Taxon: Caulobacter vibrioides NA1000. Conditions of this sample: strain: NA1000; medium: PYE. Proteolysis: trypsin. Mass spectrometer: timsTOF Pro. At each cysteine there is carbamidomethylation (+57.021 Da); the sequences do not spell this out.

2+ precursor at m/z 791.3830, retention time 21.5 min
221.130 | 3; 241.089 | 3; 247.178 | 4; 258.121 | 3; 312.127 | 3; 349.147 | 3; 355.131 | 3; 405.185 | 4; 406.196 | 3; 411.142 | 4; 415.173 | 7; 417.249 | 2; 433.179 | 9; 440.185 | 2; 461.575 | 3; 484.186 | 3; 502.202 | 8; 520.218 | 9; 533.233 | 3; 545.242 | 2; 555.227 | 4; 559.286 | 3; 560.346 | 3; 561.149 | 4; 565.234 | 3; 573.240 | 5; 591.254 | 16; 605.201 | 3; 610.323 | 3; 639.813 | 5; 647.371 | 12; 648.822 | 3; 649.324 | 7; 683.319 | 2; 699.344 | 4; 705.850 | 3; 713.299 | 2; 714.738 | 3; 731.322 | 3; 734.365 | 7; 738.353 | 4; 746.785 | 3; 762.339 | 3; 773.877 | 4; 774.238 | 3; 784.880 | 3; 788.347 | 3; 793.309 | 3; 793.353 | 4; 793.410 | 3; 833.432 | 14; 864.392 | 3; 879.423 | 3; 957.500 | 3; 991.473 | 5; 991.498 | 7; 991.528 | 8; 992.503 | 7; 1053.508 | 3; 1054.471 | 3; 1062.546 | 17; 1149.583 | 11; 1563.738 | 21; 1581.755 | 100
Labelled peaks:
mz,ion
415.173,b6-H2O
433.179,b6
502.202,b7-H2O
520.218,b7
560.346,y6
573.240,b8-H2O
591.254,b8
639.813,y14-H2O 2+
647.371,y7
648.822,y14 2+
705.850,y16 2+
731.322,b10-H2O
734.365,y17 2+
788.347,b11-H2O
833.432,y9
991.498,y11
992.503,y11 M+1
1062.546,y12
1149.583,y13
1581.755,precursor
Suggested sequence: GGGGGFSAGTGESGTGVVK (confident)
Formula: C65H104N20O26
Error: +5.3 ppm
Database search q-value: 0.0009
Species: Caulobacter vibrioides
Peptide ends: one end was not made by the enzyme